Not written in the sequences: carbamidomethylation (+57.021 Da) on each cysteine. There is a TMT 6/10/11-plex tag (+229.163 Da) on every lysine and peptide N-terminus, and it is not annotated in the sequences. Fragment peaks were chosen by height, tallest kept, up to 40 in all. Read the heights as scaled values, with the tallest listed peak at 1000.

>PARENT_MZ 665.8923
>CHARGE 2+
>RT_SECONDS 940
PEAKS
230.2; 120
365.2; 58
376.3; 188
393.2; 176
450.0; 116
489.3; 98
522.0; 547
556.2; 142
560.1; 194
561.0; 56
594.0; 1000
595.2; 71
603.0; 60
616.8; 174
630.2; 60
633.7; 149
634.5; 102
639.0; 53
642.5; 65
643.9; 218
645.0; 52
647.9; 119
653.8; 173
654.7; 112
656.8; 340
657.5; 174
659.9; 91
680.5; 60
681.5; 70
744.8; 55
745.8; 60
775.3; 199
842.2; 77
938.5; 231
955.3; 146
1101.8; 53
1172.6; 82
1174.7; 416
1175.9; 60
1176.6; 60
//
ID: YYNTALK
Assignment confidence: 95%
Modifications: only the fixed ones
Chemical formula: C57[13C]8H101N11[15N]2O16
Explained intensity: 31%
Bonds covered: 5 of 6
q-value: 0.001
Precursor neutral mass: 1329.770 Da
Residues the ladder does not order: N3-T4
Marked peaks: 376.3 y1+, 489.3 y2+, 560.1 y3+, 775.3 y5+, 938.5 y6+, 393.2 b1+, 556.2 b2+, 842.2 b5+, 955.3 b6+, 365.2 a1+, 642.5 a3+, 656.8 precursor-H2O++, 561.0 y3+ iso1

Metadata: The sample was taken from Mus musculus. Experimental condition: material: liver; strain: Collaborative Cross inbred strains (mixed); mixed: 10 Collaborative Cross mice of both sexes plus pooled reference channel. Protein cleavage by trypsin. Mass spectrometer: Orbitrap Fusion Lumos. Fragmentation method: CID. Fragment m/z values are accurate only to about 0.5.